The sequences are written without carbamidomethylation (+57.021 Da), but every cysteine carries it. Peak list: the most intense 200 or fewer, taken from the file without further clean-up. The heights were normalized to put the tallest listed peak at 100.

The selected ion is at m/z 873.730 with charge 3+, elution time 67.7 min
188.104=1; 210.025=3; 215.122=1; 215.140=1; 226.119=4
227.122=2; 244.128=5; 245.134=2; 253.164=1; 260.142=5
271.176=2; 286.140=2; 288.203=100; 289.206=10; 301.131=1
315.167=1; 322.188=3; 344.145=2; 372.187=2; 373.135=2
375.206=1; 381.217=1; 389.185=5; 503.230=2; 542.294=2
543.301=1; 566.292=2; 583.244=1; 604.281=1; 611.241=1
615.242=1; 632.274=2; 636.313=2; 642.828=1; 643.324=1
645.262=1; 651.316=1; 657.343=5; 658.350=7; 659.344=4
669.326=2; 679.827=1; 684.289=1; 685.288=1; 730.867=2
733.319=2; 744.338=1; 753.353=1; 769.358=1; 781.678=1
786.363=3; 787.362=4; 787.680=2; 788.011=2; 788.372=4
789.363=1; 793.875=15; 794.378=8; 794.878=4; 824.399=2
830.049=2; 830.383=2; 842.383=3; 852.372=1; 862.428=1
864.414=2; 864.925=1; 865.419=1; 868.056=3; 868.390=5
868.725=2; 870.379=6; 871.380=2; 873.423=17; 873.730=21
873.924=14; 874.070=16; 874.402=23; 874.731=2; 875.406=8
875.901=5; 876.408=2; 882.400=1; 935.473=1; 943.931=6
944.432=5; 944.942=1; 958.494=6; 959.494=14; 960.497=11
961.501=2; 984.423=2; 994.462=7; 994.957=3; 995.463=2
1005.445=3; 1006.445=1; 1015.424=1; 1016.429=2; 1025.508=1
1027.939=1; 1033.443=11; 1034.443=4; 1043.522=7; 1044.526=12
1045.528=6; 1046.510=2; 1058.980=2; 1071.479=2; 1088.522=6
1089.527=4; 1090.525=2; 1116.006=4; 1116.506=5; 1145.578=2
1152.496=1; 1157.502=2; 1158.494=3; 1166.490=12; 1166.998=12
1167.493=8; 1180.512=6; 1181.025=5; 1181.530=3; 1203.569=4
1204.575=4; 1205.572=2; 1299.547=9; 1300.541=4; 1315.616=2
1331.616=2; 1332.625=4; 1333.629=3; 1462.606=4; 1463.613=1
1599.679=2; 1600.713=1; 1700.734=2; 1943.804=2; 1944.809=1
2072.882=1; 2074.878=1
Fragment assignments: 288.203 y2, 566.292 y4, 636.313 y10++, 679.827 y11++, 793.875 y13++, 943.931 y15++, 994.462 y16++, 1058.980 y17++, 1116.006 y18++, 744.338 y18+++, 1180.512 y19++, 830.049 y20+++, 260.142 b2, 389.185 b3, 503.230 b4, 632.274 b5, 733.319 b6, 870.379 b7, 1033.443 b8, 1166.490 b19++, 271.176 y2-NH3, 615.242 b5-NH3, 852.372 b7-H2O, 1015.424 b8-H2O, 1016.429 b8-NH3, 1157.502 b19-H2O++, 604.281 a5, 842.383 a7, 1005.445 a8, 868.056 precursor-NH3+++, 873.730 precursor+++, 301.131 internal HY, 372.187 internal KEN, 373.135 internal ENE, 289.206 y2 iso1, 794.378 y13++ iso1, 794.878 y13++ iso2, 830.383 y20+++ iso1, 868.390 precursor-NH3+++ iso1, 868.725 precursor-NH3+++ iso2, 871.380 b7 iso1, 874.070 precursor+++ iso1, 874.402 precursor+++ iso2, 874.731 precursor+++ iso3, 944.432 y15++ iso1, 994.957 y16++ iso1, 995.463 y16++ iso2, 1006.445 a8 iso1, 1034.443 b8 iso1, 1116.506 y18++ iso1, 1166.998 b19++ iso1, 1167.493 b19++ iso2
Possible identities: {"MKENETHYPMSPHREGEYDLR": 0.99}
Mods: none
Calculated mass: 2618.1642 Da
Cleavages seen: 12 of 20
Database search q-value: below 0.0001
Source protein: Ribosomal protein L9 domain-containing protein (LtaPh_0802300, A0A640K9C0)
Protein positions: 64-84
Measured neutral mass: 2618.168 Da
Residues the ladder does not order: P9-M10, P12-E17, Y18-D19, L20-R21
Likely also present: VADKQDEPGFPTHFR/2 at m/z 872.43, with 286.140 b3, 322.188 y2, 542.294 b5, 657.343 y5, 786.363 b7, 958.494 y8

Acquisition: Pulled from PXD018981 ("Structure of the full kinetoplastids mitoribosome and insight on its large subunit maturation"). Species in the dataset: Leishmania tarentolae and Trypanosoma cruzi cruzi. Proteins precipitated in cold ammonium acetate/methanol, digested with trypsin, analysed by nanoLC-MS/MS on a Q Exactive Plus with EASY-nanoLC 1000, label-free. The digestion used trypsin. Fragmented using HCD.